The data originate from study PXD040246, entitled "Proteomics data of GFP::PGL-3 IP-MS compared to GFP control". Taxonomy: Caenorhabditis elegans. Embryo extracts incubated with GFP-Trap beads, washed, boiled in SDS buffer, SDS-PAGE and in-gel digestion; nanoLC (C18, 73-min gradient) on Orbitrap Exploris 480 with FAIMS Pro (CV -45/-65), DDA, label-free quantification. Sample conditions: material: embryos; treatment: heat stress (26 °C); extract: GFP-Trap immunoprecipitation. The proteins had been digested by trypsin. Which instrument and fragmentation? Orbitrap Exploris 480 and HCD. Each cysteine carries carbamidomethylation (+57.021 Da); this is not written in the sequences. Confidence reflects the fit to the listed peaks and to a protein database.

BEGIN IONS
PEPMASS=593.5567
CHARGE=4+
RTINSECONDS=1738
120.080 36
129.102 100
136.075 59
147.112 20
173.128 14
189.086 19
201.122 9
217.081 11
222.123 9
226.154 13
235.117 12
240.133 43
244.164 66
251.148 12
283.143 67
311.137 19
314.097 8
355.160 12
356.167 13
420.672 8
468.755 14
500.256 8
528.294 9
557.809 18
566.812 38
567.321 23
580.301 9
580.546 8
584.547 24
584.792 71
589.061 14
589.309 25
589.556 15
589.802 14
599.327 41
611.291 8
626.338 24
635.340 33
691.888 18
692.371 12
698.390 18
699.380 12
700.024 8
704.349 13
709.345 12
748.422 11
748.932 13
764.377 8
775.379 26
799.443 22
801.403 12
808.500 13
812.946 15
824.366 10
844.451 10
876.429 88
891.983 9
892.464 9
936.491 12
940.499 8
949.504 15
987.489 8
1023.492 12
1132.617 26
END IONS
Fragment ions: 120.080 imm. F; 129.102 y1-H2O; 147.112 y1; 173.128 internal-TV-CO; 189.086 internal-DT-CO; 201.122 internal-TV; 217.081 internal-DT; 226.154 y2-H2O; 235.117 internal-HP; 240.133 b2-H2O; 244.164 y2; 251.148 internal-IH; 355.160 b3-H2O; 356.167 internal-AFH; 468.755 y8++; 528.294 y4; 557.809 y10-H2O++; 566.812 y10++; 589.061 precursor-H2O++++; 589.309 precursor-NH3++++; 589.556 precursor-NH3++++ iso1; 589.802 precursor-NH3++++ iso2; 599.327 y5; 611.291 b11-H2O++; 626.338 y11-H2O++; 635.340 y11++; 691.888 y12++; 698.390 y6; 709.345 b13-H2O++; 748.422 y13++; 799.443 y7; 812.946 y14++; 891.983 y16++; 936.491 y8; 940.499 y17-H2O++; 949.504 y17++; 987.489 b18-NH3++; 1132.617 y10
Putative peptide: EKDTDGTELIHPVHTVAFHPK
Confidence: 0.99
Chemical formula: C106H163N29O33
Calculated mass: 2370.1968 Da
Error: +0.4 ppm
Bonds covered: 14 of 20
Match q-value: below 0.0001
From protein: Mitotic checkpoint protein bub-3 (bub-3, Q9XWH0)
Position in protein: 242-262
Neutral mass: 2370.198 Da